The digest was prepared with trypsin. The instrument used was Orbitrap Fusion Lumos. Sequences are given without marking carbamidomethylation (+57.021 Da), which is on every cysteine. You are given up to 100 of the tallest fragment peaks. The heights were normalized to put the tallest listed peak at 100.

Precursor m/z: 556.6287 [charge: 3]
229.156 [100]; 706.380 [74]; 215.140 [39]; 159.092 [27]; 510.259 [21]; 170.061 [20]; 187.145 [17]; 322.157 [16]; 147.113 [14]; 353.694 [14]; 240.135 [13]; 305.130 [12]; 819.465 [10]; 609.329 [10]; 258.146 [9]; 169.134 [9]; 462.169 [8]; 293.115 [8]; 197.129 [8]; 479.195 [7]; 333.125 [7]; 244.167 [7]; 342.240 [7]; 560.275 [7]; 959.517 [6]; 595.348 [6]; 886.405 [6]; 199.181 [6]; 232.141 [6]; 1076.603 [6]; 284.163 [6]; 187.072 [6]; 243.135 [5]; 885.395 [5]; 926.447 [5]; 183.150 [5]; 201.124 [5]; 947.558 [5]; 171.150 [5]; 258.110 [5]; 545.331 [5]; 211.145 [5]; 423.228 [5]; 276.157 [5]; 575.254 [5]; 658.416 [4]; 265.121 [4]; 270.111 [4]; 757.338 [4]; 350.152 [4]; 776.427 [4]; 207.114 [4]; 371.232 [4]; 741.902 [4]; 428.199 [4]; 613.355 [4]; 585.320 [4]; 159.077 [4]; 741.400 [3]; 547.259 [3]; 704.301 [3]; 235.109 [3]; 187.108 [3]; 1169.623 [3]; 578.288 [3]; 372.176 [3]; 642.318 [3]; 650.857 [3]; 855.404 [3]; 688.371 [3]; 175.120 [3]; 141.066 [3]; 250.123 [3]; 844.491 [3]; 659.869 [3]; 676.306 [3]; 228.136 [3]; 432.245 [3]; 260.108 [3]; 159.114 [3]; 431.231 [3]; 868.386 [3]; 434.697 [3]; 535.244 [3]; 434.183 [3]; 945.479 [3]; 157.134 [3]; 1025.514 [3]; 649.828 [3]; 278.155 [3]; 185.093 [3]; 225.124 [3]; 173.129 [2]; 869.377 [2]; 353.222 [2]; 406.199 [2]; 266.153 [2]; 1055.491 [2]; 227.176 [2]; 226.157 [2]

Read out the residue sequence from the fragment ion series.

Converting the precursor at m/z 556.6287 (3+) to neutral mass gives 1666.864 Da.

Reading the y ions from the C-terminus, with water plus a proton (19.018) as the start:
y1 147.113: +128.095 = K
y2 276.157: +129.044 = E
y3 423.228: +147.071 = F
y4 510.259: +87.031 = S
y5 609.329: +99.070 = V
y6 706.380: +97.051 = P
y7 819.465: +113.085 = L/I
y8 947.558: +128.093 = K
y9 1076.603: +129.045 = E
Step from the final y ion to the whole peptide (MH+): 591.27 = a stretch that the mass alone does not identify

b series, N-terminal residue first, counted from a proton (1.007):
b2 350.152: +349.145 = maybe W + Y; order not shown
b3 479.195: +129.043 = E

Given the precursor mass, the b ion at 479.195 and the y ion at 1076.603 break bonds that are 113.08 apart: L/I

Combined: (349.145 Da)ELEKLPVSFEK. These steps give only the mass of each gap. L = Leu or Ile.

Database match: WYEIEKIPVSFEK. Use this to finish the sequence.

- WY: calculated 349.143, observed 349.145
Its calculated mass is 1666.861 Da, and the precursor gives 1666.864.

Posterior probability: 0.99
Annotation: 147.11 y_1 | 276.16 y_2 | 423.23 y_3 | 510.26 y_4 | 609.33 y_5 | 706.38 y_6 | 353.69 y_6^2+ | 819.47 y_7 | 947.56 y_8 | 1076.60 y_9 | 595.35 y_10^2+ | 659.87 y_11^2+ | 741.40 y_12^2+ | 350.15 b_2 | 479.20 b_3 | 258.15 y_2-18 | 406.20 y_3-17 | 688.37 y_6-18 | 945.48 b_7-17 | 322.16 a_2 | 266.15 int(PVS-18) | 284.16 int(PVS) | 353.22 int(IEK-18) | 371.23 int(IEK) | 372.18 int(EIE) | 431.23 int(PVSF) | 535.24 int(YEIE) | 560.28 int(PVSFE) | 159.09 imm(W) | 741.90 y_12^2+ iso1
Further peaks fit a co-eluting peptide: GPDWILGEVK (2+, m/z 557.30): 270.11 b_3 | 432.25 y_4 | 545.33 y_5 | 658.42 y_6 | 844.49 y_7 | 959.52 y_8